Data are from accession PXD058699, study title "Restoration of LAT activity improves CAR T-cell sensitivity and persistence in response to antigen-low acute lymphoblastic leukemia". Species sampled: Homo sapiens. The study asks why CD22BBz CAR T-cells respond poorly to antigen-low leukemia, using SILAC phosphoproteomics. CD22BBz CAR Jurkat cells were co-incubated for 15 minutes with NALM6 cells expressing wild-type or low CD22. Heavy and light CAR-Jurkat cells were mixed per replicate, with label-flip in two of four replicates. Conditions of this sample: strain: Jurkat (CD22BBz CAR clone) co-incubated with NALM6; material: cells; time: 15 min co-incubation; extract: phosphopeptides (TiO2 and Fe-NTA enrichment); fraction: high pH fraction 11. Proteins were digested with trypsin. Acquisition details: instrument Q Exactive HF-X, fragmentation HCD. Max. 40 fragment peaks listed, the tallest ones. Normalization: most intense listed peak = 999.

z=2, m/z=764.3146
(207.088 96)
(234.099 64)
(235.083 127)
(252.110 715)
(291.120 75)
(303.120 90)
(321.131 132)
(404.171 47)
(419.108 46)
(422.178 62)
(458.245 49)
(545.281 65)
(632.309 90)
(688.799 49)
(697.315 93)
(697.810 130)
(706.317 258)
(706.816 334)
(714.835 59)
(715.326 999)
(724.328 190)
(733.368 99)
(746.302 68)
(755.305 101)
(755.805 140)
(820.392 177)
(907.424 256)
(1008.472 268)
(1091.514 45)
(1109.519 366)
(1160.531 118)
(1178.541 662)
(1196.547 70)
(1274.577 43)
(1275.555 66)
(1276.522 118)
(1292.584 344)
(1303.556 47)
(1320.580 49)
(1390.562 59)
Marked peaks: y4 = 458.245; y5 = 545.281; y6 = 632.309; y8 = 820.392; y9 = 907.424; y10 = 1008.472; y11 = 1109.519; y12 = 1276.522; y13 = 1390.562; b2 = 252.110; b3 = 419.108; y11-H2O = 1091.514; y12-H3PO4 = 1178.541; y13-H3PO4 = 1292.584; b2-H2O = 234.099; b2-NH3 = 235.083; b3-H3PO4 = 321.131; b4-H3PO4 = 422.178; precursor-H3PO4++ = 715.326; precursor-H2O++ = 755.305; precursor-NH3++ = 755.805
Sequence: HNS(ph)TTSSTSSGGYR(+6), 95%
PTMs: phosphorylation on S3 and a heavy SILAC label on R14 | Calculated monoisotopic mass: 1526.6094 Da | Mass error: +3.4 ppm | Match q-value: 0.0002 | Protein match: Abl interactor 1 (ABI1, Q8IZP0) | Location: 321-334 | Observed mass: 1526.615 Da | Residues whose order the peaks leave open: S7-T8, G11-R14